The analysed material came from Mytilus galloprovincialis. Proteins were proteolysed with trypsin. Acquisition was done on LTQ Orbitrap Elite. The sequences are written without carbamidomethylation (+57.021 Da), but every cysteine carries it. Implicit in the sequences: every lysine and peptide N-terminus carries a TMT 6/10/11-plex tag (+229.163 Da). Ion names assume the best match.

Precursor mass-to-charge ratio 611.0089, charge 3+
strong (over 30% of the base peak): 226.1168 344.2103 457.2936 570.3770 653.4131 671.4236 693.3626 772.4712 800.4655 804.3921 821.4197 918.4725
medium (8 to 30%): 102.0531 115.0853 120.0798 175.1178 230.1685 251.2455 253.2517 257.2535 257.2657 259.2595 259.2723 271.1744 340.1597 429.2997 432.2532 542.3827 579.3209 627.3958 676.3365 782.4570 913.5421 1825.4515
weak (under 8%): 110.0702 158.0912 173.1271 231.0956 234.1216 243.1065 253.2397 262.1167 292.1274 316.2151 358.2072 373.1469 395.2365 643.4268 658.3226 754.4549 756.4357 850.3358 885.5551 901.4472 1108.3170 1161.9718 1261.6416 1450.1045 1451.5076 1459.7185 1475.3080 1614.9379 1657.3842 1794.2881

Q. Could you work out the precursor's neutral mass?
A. That works out to 1830.005 Da: (m/z − 1.00728) × 3.

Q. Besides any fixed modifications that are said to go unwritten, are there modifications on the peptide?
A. No, there is none to report.

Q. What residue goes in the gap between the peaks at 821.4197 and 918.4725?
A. That is a gap of 97.0528, so it matches proline (P) (residue mass 97.0528).

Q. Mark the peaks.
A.
| m/z | ion |
|---|---|
| 175.1178 | y1 |
| 432.2532 | y4 |
| 579.3209 | y5 |
| 693.3626 | y6 |
| 821.4197 | y7 |
| 918.4725 | y8 |
| 1261.6416 | y11 |
| 344.2103 | b1 |
| 457.2936 | b2 |
| 570.3770 | b3 |
| 671.4236 | b4 |
| 800.4655 | b5 |
| 913.5421 | b6 |
| 158.0912 | y1-NH3 |
| 271.1744 | y2-NH3 |
| 358.2072 | y3-NH3 |
| 676.3365 | y6-NH3 |
| 804.3921 | y7-NH3 |
| 901.4472 | y8-NH3 |
| 653.4131 | b4-H2O |
| 782.4570 | b5-H2O |
| 316.2151 | a1 |
| 429.2997 | a2 |
| 542.3827 | a3 |
| 643.4268 | a4 |
| 772.4712 | a5 |
| 885.5551 | a6 |
| 226.1168 | internal PQ |
| 231.0956 | internal TE |
| 234.1216 | internal NF-CO |
| 243.1065 | internal QN |
| 262.1167 | internal NF |
| 292.1274 | internal FGS |
| 340.1597 | internal PQN |
| 102.0531 | imm. E |
| 120.0798 | imm. F |
| 230.1685 | whole tag |

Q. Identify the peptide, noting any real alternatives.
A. NLLTELPQNFGSLR [0.99]

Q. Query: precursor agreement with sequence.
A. We calculate m/z 611.0140, so the error is -8.4 ppm.

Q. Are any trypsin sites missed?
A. Zero missed sites.

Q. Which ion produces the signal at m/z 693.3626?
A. At m/z 693.3626: y6, corresponding to the last 6 residues (NFGSLR), charge 1+.